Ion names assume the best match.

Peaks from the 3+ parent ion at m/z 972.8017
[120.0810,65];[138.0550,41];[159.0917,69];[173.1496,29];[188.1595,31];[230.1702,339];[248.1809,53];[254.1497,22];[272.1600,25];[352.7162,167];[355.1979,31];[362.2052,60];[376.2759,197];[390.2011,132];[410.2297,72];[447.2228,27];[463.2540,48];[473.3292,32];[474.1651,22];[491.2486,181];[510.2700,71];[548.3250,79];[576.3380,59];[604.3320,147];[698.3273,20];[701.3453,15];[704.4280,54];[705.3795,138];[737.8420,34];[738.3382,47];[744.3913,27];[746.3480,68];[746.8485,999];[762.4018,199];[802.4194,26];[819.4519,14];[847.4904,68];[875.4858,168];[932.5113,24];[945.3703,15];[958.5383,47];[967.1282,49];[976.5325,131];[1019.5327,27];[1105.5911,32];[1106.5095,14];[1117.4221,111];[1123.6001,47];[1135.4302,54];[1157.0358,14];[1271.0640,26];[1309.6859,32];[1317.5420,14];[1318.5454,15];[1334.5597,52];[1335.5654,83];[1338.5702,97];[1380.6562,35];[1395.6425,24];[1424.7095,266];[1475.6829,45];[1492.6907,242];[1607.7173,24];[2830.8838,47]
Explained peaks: 376.28 is y1 +K(+229.16); 548.33 is y3 +GD; 704.43 is y4 +R; 352.72 is y4²⁺; 819.45 is y5 +D; 410.23 is y5²⁺; 1019.53 is y7 +AE; 510.27 is y7²⁺; 1395.64 is y10 +SC(+57.02)E; 698.33 is y10²⁺; 1492.69 is y11 +P; 746.85 is y11²⁺; 1607.72 is y12 +D; 1106.51 is y17²⁺; 1157.04 is y18²⁺ +T; 390.20 is b1 +(+229.16)-C(+57.02); 491.25 is b2 +T; 604.33 is b3 +I; 705.38 is b4 +T; 762.40 is b5 +G; 875.49 is b6 +L; 976.53 is b7 +T; 1123.60 is b8 +F; 1309.69 is b9 +W; 1424.71 is b10 +D; 1271.06 is b20²⁺; 802.42 is y5-NH3; 737.84 is y11-H2O²⁺; 738.34 is y11-NH3²⁺; 744.39 is b5-H2O; 1105.59 is b8-H2O; 362.21 is a1; 463.25 is a2; 576.34 is a3; 847.49 is a6; 967.13 is precursor-NH3³⁺; 254.15 is int ITG-H2O; 272.16 is int ITG; 474.17 is int PSC(+57.02)E; 120.08 is immonium F; 159.09 is immonium W; 230.17 is whole tag
Ranked matches: {"(+229.16)-C(+57.02)TITGLTFWDPSC(+57.02)EAEDRGDK(+229.16)": 0.99}
Modified residues: a TMT 6/10/11-plex tag on the N-terminus, carbamidomethylation on C1, carbamidomethylation on C13 and a TMT 6/10/11-plex tag on K21; Molecular formula: C119[13C]8H196N30[15N]2O42S2; Error: -0.1 ppm; Intensity explained: 82%; Residues whose order the peaks leave open: S12-E14, A15-E16, G19-D20

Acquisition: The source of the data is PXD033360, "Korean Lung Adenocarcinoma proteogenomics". Sample organism: Homo sapiens. Sample conditions: material: lung tissue; clinical group: never-smoker lung adenocarcinoma without EGFR or ALK alteration; extract: tryptic peptides, high-pH reversed-phase fraction, global proteome; fraction: 17. Protease used: trypsin. The instrument was Q Exactive, and the fragmentation method was HCD.